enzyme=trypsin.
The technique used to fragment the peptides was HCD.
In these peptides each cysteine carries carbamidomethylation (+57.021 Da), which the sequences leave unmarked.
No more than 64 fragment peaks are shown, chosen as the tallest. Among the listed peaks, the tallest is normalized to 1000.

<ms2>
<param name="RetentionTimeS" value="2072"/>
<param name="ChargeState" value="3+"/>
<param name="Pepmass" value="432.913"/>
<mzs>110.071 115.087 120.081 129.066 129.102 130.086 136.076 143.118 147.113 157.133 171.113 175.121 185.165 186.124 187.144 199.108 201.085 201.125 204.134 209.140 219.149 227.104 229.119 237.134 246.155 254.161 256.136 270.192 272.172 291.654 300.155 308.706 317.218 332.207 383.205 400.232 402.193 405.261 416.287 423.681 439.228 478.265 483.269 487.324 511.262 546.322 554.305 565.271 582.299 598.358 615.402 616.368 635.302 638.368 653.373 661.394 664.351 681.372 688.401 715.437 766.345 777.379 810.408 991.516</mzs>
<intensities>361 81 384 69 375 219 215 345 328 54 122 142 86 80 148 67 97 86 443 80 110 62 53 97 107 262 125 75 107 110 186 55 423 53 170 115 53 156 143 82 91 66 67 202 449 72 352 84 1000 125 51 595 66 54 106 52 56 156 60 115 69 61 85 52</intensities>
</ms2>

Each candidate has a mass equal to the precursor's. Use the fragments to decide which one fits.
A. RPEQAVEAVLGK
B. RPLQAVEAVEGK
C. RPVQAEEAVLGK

It's A: RPEQAVEAVLGK.

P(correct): 99%
Peak annotations:
y1-H2O 129.102
y1-NH3 130.086
internal AV-CO 143.118
y1 147.113
internal AV 171.113
y2-H2O 186.124
internal PE-CO 199.108
internal EA 201.085
internal VE-CO 201.125
y2 204.134
internal PE 227.104
internal VE 229.119
b2-NH3 237.134
b2 254.161
b4^2 256.136
b5^2 291.654
internal AVE 300.155
y3 317.218
b3 383.205
y4 416.287
a4 483.269
y5 487.324
b4 511.262
a5 554.305
b5-NH3 565.271
b5 582.299
y6-H2O 598.358
y6 616.368
a6 653.373
b6 681.372
y7 715.437
b7 810.408